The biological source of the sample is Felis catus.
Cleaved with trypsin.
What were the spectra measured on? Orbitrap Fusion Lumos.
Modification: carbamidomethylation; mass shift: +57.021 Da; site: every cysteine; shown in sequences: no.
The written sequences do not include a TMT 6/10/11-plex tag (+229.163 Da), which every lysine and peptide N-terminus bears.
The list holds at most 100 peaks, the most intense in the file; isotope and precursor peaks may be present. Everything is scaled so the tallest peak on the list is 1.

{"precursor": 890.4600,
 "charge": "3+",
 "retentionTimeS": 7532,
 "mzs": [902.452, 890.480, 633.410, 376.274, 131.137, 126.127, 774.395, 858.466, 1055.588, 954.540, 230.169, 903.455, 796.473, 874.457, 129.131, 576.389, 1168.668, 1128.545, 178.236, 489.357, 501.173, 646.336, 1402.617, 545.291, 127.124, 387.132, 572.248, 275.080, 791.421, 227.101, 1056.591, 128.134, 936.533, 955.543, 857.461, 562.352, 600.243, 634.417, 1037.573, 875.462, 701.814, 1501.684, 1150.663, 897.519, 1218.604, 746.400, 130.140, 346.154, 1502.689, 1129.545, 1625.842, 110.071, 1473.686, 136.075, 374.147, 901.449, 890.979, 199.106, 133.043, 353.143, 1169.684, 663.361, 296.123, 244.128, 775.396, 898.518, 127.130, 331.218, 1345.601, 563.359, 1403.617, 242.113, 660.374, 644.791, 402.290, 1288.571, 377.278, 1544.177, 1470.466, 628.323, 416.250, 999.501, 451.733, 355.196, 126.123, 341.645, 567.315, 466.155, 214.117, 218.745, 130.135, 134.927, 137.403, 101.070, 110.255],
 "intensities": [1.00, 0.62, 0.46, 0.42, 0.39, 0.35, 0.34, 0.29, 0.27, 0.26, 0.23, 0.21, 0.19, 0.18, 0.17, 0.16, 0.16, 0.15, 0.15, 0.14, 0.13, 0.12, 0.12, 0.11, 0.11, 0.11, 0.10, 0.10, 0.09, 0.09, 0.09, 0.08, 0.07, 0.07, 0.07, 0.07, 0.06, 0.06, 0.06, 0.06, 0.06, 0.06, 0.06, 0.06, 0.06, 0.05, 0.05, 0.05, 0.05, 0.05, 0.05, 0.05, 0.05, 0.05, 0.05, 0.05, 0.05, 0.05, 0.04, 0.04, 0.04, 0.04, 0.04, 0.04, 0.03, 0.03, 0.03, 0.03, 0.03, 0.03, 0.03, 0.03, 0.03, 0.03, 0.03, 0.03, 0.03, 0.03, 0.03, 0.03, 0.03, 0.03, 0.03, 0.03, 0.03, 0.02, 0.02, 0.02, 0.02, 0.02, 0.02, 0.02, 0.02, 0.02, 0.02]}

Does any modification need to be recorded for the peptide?
None.

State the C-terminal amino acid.
Lysine, K.

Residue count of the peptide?
The peptide is 20 residues long.

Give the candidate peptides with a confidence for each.
WETQQPECGGVLTGTYGSIK, probability 99%

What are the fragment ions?
b5 = 902.452 | y4 = 633.410 | y1 = 376.274 | reporter ion = 131.137 | reporter ion = 126.127 | b4 = 774.395 | y8 = 1055.588 | y7 = 954.540 | cleaved tag = 230.169 | b5+i = 903.455 | y5 = 796.473 | a5 = 874.457 | reporter ion = 129.131 | y3 = 576.389 | y9 = 1168.668 | b7 = 1128.545 | y2 = 489.357 | internal PECGG = 501.173 | b3 = 646.336 | b10 = 1402.617 | b2 = 545.291 | reporter ion = 127.124 | internal PEC = 387.132 | internal CGG = 275.080 | internal PE = 227.101 | y8+i = 1056.591 | reporter ion = 128.134 | y7-H2O = 936.533 | y7+i = 955.543 | internal PECGGV = 600.243 | y4+i = 634.417 | y8-H2O = 1037.573 | a5+i = 875.462 | b11 = 1501.684 | y9-H2O = 1150.663 | y6 = 897.519 | a4 = 746.400 | reporter ion = 130.140 | b11+i = 1502.689 | b7+i = 1129.545 | a11 = 1473.686 | imm(Y) = 136.075 | internal CGGV = 374.147 | internal PE-CO = 199.106 | imm(C(cam)) = 133.043 | b4+i = 775.396 | y6+i = 898.518 | reporter ion = 127.130 | b9 = 1345.601 | b10+i = 1403.617 | b8 = 1288.571 | y1+i = 377.278 | b3-H2O = 628.323 | b1 = 416.250 | b6 = 999.501 | reporter ion = 126.123 | internal GGV = 214.117 | reporter ion = 130.135 | imm(Q) = 101.070

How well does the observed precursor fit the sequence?
The calculated value is m/z 890.4597, and the resulting error is +0.3 ppm.

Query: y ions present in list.
y1, y2, y3, y4, y5, y6, y7, y8 and y9.

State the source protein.
Cubilin (CUBN, A0ABI7YTC7), residues 580 to 599.